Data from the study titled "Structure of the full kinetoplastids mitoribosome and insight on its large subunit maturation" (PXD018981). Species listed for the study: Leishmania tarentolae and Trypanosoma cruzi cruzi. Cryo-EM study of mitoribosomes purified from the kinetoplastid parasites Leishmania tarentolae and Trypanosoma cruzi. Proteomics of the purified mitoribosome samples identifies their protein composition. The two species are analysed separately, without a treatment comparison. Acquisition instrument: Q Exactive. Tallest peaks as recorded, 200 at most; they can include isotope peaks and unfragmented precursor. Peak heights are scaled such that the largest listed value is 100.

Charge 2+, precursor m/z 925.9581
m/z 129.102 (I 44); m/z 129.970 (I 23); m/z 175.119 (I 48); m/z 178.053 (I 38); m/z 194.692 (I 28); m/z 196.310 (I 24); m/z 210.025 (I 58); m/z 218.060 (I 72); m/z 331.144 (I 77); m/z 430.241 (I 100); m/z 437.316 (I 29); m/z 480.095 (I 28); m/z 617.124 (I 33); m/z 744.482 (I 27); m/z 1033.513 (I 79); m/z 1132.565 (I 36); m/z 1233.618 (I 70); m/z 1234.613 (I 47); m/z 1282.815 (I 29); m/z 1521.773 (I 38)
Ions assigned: none made
Likeliest peptide: no reliable match